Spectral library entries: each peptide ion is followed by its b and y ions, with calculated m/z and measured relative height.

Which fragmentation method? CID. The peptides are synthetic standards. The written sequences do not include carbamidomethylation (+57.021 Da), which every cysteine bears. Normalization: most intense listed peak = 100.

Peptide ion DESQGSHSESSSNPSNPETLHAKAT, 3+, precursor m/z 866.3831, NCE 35
BEGIN PEAKS
245.077,0.6 b2
264.150,0.6 y5++
319.198,4.6 y3
332.109,1.1 b3
371.144,1.0 b7++
371.216,1.0 y7++
390.235,10.2 y4
460.167,1.1 b4
479.181,0.9 b9++
484.264,15.1 y9++
517.189,1.3 b5
522.697,1.8 b10++
527.294,16.8 y5
541.285,6.8 y10++
566.213,3.7 b11++
584.801,3.2 y11++
604.221,3.2 b6
609.729,2.9 b12++
633.328,61.4 y12++
640.378,12.5 y6
666.750,11.0 b13++
690.349,5.3 y13++
715.277,7.6 b14++
733.865,5.5 y14++
741.280,24.6 b7
741.425,24.6 y7
758.793,8.4 b15++
777.381,20.9 y15++
815.814,19.7 b16++
820.897,14.2 y16++
828.312,26.3 b8
870.468,2.0 y8
885.419,2.1 y17++
928.862,15.0 b18++
928.935,15.0 y18++
957.354,13.5 b9
967.521,100.0 y9
979.386,6.1 b19++
997.464,10.6 y19++
1035.928,8.3 b20++
1040.980,3.0 y20++
1044.386,8.9 b10
1069.491,21.5 y21++
1081.564,22.4 y10
1104.457,27.9 b21++
1131.418,10.1 b11
1133.520,4.8 y22++
1139.976,23.1 b22++
1168.596,12.9 y11
1177.036,11.4 y23++
1204.023,12.0 b23++
1218.451,10.3 b12
1239.542,0.9 b24++
1265.648,26.3 y12
1332.493,62.7 b13
1379.691,1.9 y13
1429.546,0.3 b14
1466.723,0.5 y14
1516.578,3.3 b15
1553.755,0.1 y15
1630.621,10.6 b16
1640.787,0.1 y16
1769.830,0.1 y17
1856.717,0.3 b18
1856.862,0.3 y18
1957.764,0.1 b19
END PEAKS

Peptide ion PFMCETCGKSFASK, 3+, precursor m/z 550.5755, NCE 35
BEGIN PEAKS
234.145,2.2 y2
245.128,10.0 b2
270.145,0.3 y5++
305.182,3.0 y3
334.192,0.7 y6++
362.703,1.3 y7++
376.169,3.0 b3
442.718,4.3 y8++
452.250,2.3 y4
493.242,12.5 y9++
536.200,8.1 b4
539.282,13.7 y5
556.222,0.7 b9++
557.763,1.0 y10++
637.779,25.5 y11++
665.242,7.5 b5
667.377,2.5 y6
673.272,1.8 b11++
703.299,100.0 y12++
708.791,1.7 b12++
724.399,19.9 y7
752.307,2.9 b13++
766.290,1.4 b6
776.833,53.5 y13++
884.429,1.9 y8
926.320,1.1 b7
983.342,0.6 b8
985.477,1.5 y9
1111.437,0.2 b9
1114.520,1.2 y10
1198.469,0.4 b10
1274.550,0.4 y11
1345.537,0.1 b11
END PEAKS

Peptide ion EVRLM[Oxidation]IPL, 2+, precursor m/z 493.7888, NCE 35
BEGIN PEAKS
229.118,96.3 b2
229.155,96.3 y2
323.173,0.2 b5++
342.239,9.6 y3
379.715,1.9 b6++
379.733,1.9 y6++
385.219,1.9 b3
428.241,25.9 b7++
489.274,0.1 y4
602.358,1.7 y5
645.339,8.7 b5
758.423,100.0 b6
758.459,100.0 y6
855.476,0.9 b7
END PEAKS

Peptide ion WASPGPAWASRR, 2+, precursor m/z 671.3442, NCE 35
BEGIN PEAKS
258.124,10.1 b2
331.220,3.3 y2
345.156,21.0 b3
418.252,2.2 y3
422.233,8.4 y7++
442.208,5.7 b4
450.744,11.2 y8++
489.289,7.3 y4
499.230,100.0 b5
499.270,100.0 y9++
542.786,69.1 y10++
578.305,13.4 y11++
584.288,5.5 b11++
596.283,5.4 b6
667.320,0.2 b7
675.369,1.2 y5
746.406,2.4 y6
843.458,5.6 y7
853.399,3.3 b8
900.480,4.1 y8
924.436,3.3 b9
997.533,9.6 y9
1011.468,1.4 b10
1084.565,4.0 y10
1155.602,1.4 y11
1167.569,32.4 b11
END PEAKS

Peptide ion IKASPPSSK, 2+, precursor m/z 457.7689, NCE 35
BEGIN PEAKS
147.113,2.1 y1
200.631,0.5 b4++
234.145,0.1 y2
242.186,23.1 b2
249.158,0.4 b5++
258.145,2.0 y5++
301.661,0.6 y6++
313.223,5.0 b3
321.177,0.7 y3
341.200,0.6 b7++
384.716,1.7 b8++
400.255,8.2 b4
401.227,28.4 y8++
418.230,1.9 y4
497.308,2.4 b5
515.282,16.7 y5
594.361,5.4 b6
602.314,22.7 y6
673.352,100.0 y7
768.425,1.3 b8
801.446,1.0 y8
END PEAKS

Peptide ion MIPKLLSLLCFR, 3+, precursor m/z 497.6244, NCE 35
BEGIN PEAKS
161.597,0.1 y2++
175.119,2.8 y1
235.643,0.4 b4++
241.613,3.4 y3++
245.132,100.0 b2
292.185,0.3 b5++
298.155,16.5 y4++
322.187,8.6 y2
342.185,0.9 b3
348.727,2.1 b6++
354.697,10.2 y5++
392.243,2.4 b7++
398.213,8.1 y6++
448.786,17.1 b8++
470.280,4.3 b4
482.218,77.1 y3
505.328,7.7 b9++
511.297,1.0 y8++
575.344,2.4 y9++
583.364,1.3 b5
585.343,4.3 b10++
595.302,38.2 y4
658.877,0.7 b11++
680.413,25.8 y11++
696.448,6.1 b6
708.386,5.0 y5
783.480,9.1 b7
795.418,3.9 y6
896.564,18.2 b8
908.502,0.8 y7
1009.648,1.1 b9
1021.586,1.8 y8
1169.678,0.1 b10
END PEAKS

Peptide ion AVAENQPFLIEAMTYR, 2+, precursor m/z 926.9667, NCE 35
BEGIN PEAKS
338.182,2.4 y2
371.193,1.5 b4
439.230,9.4 y3
485.235,2.1 b5
570.270,8.2 y4
572.297,0.7 y9++
613.294,17.1 b6
620.823,0.7 y10++
641.308,13.5 y5
684.853,1.3 y11++
710.347,1.2 b7
741.874,2.7 y12++
770.350,39.3 y6
806.395,4.9 y13++
841.914,22.8 y14++
857.415,3.2 b8
883.434,24.4 y7
891.448,2.7 y15++
970.499,7.3 b9
996.518,8.1 y8
1083.583,17.6 b10
1143.587,3.6 y9
1212.626,5.5 b11
1240.639,100.0 y10
1283.663,3.8 b12
1368.698,10.2 y11
1414.703,5.1 b13
1482.741,8.4 y12
1515.751,1.5 b14
1611.784,1.2 y13
1678.815,2.0 b15
1682.821,0.5 y14
END PEAKS

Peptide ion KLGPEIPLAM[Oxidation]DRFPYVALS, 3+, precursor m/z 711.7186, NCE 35
BEGIN PEAKS
219.134,0.5 y2
242.186,0.2 b2
290.171,0.8 y3
299.208,0.2 b3
319.697,0.1 b6++
368.224,0.1 b7++
389.239,0.5 y4
396.261,0.1 b4
476.766,0.1 y8++
525.303,0.5 b5
533.802,0.3 b10++
534.280,0.3 y9++
552.303,0.2 y5
591.315,0.4 b11++
643.316,0.2 y11++
649.356,1.5 y6
669.366,1.7 b12++
699.858,3.0 y12++
735.440,0.2 b7
742.900,4.3 b13++
748.384,0.2 y13++
791.427,0.6 b14++
796.424,0.6 y7
804.926,0.1 y14++
848.524,0.6 b8
869.448,0.2 y15++
872.958,7.7 b15++
917.974,0.3 y16++
919.561,0.3 b9
922.492,36.7 b16++
946.485,0.5 y17++
952.525,0.1 y8
958.011,100.0 b17++
1003.027,0.4 y18++
1014.553,3.3 b18++
1066.597,0.1 b10
1067.552,0.2 y9
1181.623,0.2 b11
1214.587,0.1 y10
1285.625,0.1 y11
END PEAKS

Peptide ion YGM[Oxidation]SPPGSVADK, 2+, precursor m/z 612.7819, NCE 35
BEGIN PEAKS
221.092,0.9 b2
262.140,2.7 y2
288.653,0.1 y6++
333.177,6.9 y3
337.179,0.2 y7++
368.127,13.0 b3
385.706,2.6 y8++
429.222,0.7 y9++
432.245,3.8 y4
455.159,24.0 b4
502.740,16.1 y10++
519.277,1.9 y5
531.250,4.3 y11++
552.212,2.5 b5
576.299,2.8 y6
649.265,1.1 b6
673.352,14.4 y7
706.286,1.4 b7
770.404,100.0 y8
793.319,1.9 b8
857.436,56.2 y9
892.387,5.5 b9
963.424,3.5 b10
1004.472,1.8 y10
1061.493,3.4 y11
1078.451,6.1 b11
END PEAKS

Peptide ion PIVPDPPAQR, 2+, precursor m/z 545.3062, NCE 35
BEGIN PEAKS
175.119,0.2 y1
211.144,32.2 b2
284.664,1.4 y5++
303.178,0.1 y2
310.213,45.8 b3
342.177,0.3 y6++
374.215,0.2 y3
390.704,5.6 y7++
407.265,0.6 b4
440.238,19.0 y8++
471.267,0.3 y4
496.780,0.2 y9++
522.292,31.8 b5
568.320,66.8 y5
619.345,0.1 b6
683.347,1.0 y6
780.400,100.0 y7
787.435,0.3 b8
879.468,11.3 y8
915.493,0.6 b9
992.552,0.2 y9
END PEAKS

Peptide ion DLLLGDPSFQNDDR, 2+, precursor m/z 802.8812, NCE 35
BEGIN PEAKS
229.118,2.8 b2
290.146,2.1 y2
342.202,27.3 b3
405.173,1.2 y3
455.286,21.8 b4
489.717,3.0 y8++
512.308,8.4 b5
519.216,8.0 y4
547.231,0.5 y9++
575.742,1.3 y10++
627.335,35.7 b6
632.284,30.6 y11++
647.274,11.3 y5
688.826,29.6 y12++
724.388,1.4 b7
745.368,0.9 y13++
794.343,10.4 y6
811.420,1.5 b8
881.375,3.8 y7
958.488,9.6 b9
978.428,100.0 y8
1086.547,6.7 b10
1093.454,21.9 y9
1150.476,82.0 y10
1200.589,2.3 b11
1263.560,21.3 y11
1315.616,3.2 b12
1376.644,1.7 y12
1430.643,1.5 b13
END PEAKS

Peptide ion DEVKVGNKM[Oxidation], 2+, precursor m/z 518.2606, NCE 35
BEGIN PEAKS
166.053,54.2 y1
233.110,0.4 y4++
245.077,19.7 b2
286.158,0.5 b5++
294.148,4.9 y2
314.669,2.3 b6++
344.145,6.2 b3
346.692,3.1 y6++
371.690,3.9 b7++
396.226,51.2 y7++
408.191,4.1 y3
435.738,28.8 b8++
460.747,19.2 y8++
465.213,24.6 y4
472.240,9.6 b4
564.281,21.9 y5
571.309,11.3 b5
628.330,6.0 b6
692.376,15.5 y6
742.373,13.4 b7
791.444,5.5 y7
870.468,100.0 b8
920.487,0.4 y8
END PEAKS